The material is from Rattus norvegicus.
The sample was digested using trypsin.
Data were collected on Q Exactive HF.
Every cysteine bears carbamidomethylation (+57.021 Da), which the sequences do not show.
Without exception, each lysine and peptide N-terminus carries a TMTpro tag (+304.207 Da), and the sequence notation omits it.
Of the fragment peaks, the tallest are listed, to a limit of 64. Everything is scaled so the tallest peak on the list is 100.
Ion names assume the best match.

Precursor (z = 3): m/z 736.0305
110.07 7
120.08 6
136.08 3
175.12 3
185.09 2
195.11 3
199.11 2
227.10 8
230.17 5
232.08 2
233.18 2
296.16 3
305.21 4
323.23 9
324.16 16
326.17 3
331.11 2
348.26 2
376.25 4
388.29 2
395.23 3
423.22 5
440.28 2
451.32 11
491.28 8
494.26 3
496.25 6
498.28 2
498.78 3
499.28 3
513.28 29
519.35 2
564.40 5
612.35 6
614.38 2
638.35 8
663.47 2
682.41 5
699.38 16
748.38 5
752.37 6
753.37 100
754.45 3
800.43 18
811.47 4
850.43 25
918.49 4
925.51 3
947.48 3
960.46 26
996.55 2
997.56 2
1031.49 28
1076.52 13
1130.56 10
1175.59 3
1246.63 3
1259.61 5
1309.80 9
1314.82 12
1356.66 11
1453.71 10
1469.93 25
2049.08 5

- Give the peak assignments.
  175.12 y1 +R, 513.28 y5, 612.35 y6 +V, 699.38 y7 +S, 800.43 y8 +T, 960.46 y9 +C, 1031.49 y10 +A, 1130.56 y11 +V, 1259.61 y12 +E, 1356.66 y13 +P, 1453.71 y14 +P, 376.25 b1 +A, 491.28 b2 +D, 638.35 b3 +F, 753.37 b4 +D, 850.43 b5 +P, 947.48 b6 +P, 1076.52 b7 +E, 1175.59 b8 +V, 1246.63 b9 +A, 496.25 y5-NH3, 348.26 a1, 185.09 internal PS, 195.11 internal PP, 199.11 internal PE-CO, 227.10 internal PE, 232.08 internal AC, 324.16 internal PPE, 326.17 internal PEV, 423.22 internal PPEV, 494.26 internal PPEVA, 120.08 immonium F, 305.21 tag ion

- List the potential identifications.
  ADFDPPEVACTSVPSGPR, 0.99